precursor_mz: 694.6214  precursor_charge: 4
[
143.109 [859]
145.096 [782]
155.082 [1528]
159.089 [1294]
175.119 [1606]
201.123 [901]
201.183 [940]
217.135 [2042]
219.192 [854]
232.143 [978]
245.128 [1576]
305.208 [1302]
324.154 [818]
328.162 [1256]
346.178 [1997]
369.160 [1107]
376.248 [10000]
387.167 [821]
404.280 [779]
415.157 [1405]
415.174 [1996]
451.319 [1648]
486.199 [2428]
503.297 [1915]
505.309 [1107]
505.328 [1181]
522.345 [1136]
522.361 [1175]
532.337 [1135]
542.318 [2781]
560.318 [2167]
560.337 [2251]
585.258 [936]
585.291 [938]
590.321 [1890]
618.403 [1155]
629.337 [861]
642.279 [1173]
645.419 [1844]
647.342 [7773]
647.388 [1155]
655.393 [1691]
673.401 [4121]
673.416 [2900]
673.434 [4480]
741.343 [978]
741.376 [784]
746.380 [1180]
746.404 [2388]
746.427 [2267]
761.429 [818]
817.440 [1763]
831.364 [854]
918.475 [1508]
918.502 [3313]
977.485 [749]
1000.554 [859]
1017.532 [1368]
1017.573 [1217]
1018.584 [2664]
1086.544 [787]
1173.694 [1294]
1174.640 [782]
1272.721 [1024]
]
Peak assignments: 175.12 y1 | 232.14 y2 | 503.30 y5 | 590.32 y6 | 647.34 y7 | 746.43 y8 | 817.44 y9 | 918.50 y10 | 1017.57 y11 | 1272.72 y14 | 376.25 b1 | 560.34 b3 | 673.42 b4 | 1018.58 b7 | 629.34 y7-H2O | 1000.55 y11-NH3 | 542.32 b3-H2O | 532.34 a3 | 645.42 a4 | 155.08 internal PG | 201.12 internal SL | 217.14 internal PF-CO | 245.13 internal PF | 346.18 internal PFT | 387.17 internal TPGM | 486.20 internal PGMEA
ID: (itraq8)-APSLPFTPGMEAVGVVTAVGSGLTGR
ID confidence: confident
Also possible: -
Modifications: an iTRAQ 8-plex tag on the N-terminus
Molecular formula: C116[13C]7H203N32[15N]O37S
Calculated monoisotopic mass: 2774.4944 Da
Precursor mass error: -13.6 ppm
Backbone bonds with an ion: 14 of 25
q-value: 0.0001
Protein match: Probable quinone oxidoreductase (Ahy_B08g089706, A0A444XYM4)
Taxon: Arachis hypogaea
Order taken from the database: P2-S3, P5-T7, P8-A12, V13-V15, G22-T24

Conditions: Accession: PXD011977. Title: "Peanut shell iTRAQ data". Taxon: Arachis hypogaea. Recorded for this sample: run type: fraction series; material: shell; extract: high-pH reversed-phase peptide fraction; itraq channels: mixed treatment conditions. Digested with trypsin. These spectra were measured on TripleTOF 5600.